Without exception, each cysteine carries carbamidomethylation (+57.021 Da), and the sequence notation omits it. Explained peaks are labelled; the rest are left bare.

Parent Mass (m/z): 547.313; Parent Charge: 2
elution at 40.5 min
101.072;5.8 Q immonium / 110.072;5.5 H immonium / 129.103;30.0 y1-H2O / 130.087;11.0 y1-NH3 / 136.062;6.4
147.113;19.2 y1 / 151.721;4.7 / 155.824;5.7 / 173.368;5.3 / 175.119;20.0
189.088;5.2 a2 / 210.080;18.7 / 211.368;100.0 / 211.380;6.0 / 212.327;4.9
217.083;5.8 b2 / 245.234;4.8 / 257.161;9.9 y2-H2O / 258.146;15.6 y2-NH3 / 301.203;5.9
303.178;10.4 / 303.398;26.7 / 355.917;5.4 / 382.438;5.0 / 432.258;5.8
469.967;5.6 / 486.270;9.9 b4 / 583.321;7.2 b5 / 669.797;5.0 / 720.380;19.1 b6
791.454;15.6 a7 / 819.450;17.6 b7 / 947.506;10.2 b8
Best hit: SELRPHVQK 99%
PTMs: none; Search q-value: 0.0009; Source protein: MICOS complex subunit MIC13 homolog QIL1 (QIL1, Q9VVH3); Species: Drosophila melanogaster; Measured neutral mass: 1092.611 Da; Residues whose order the peaks leave open: S1-E2, L3-R4

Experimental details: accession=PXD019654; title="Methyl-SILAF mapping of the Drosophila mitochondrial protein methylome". The sample material stems from Drosophila melanogaster. The proteins were cleaved with trypsin. Precursors were fragmented using HCD.